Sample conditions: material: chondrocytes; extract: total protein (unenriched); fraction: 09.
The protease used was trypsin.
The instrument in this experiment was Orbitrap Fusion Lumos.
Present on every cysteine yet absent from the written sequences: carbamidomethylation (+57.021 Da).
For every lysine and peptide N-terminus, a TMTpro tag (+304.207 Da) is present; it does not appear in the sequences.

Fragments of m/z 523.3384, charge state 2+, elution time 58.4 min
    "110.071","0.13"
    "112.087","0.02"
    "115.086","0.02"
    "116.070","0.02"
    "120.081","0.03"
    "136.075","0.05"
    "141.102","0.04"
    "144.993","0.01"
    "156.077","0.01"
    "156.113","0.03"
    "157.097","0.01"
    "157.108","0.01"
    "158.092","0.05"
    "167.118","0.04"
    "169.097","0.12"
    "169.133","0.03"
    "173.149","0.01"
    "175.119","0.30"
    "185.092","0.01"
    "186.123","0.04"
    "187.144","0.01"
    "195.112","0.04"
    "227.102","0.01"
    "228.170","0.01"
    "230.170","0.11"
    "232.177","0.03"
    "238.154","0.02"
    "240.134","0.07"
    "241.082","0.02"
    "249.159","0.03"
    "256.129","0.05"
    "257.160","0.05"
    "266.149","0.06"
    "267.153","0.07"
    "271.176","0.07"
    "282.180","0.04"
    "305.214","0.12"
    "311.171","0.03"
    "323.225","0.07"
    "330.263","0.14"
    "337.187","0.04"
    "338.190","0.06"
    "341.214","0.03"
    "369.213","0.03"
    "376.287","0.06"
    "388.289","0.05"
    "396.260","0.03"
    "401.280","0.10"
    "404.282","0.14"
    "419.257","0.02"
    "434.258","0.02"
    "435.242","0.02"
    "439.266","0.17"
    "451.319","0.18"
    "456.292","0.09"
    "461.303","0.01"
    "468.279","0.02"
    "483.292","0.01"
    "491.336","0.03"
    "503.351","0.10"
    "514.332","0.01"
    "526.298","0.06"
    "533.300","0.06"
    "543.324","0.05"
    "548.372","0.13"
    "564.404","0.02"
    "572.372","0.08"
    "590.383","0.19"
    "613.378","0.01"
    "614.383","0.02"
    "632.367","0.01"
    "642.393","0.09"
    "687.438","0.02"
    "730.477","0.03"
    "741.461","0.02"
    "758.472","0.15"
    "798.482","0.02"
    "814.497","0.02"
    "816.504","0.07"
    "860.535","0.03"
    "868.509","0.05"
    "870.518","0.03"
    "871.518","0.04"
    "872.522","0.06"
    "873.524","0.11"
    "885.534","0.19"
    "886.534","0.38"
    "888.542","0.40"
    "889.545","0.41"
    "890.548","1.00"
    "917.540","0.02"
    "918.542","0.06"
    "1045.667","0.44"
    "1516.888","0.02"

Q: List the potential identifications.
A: VVSPALR, probability 99%

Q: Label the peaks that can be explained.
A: y1 (175.119) | y4 (456.292) | y5 (543.324) | y6 (642.393) | b1 (404.282) | b2 (503.351) | b3 (590.383) | b4 (687.438) | b5 (758.472) | y1-H2O (157.108) | y1-NH3 (158.092) | y2-NH3 (271.176) | y4-NH3 (439.266) | y5-NH3 (526.298) | b3-H2O (572.372) | a1 (376.287) | a5 (730.477) | precursor-H2O++ (514.332) | precursor (1045.667) | internal-SPA (256.129) | internal-PAL (282.180) | internal-SPAL (369.213) | imm(R-NH3) (112.087) | intact tag (305.214)

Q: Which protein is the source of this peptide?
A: Importin subunit alpha-5 (Kpna1, Q60960), residues 312 to 318.

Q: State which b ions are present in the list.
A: b1, b2, b3, b4 and b5.

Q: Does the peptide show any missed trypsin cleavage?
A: None were missed.

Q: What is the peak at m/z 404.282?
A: m/z 404.282 = b1; the first residue (V), charge 1+.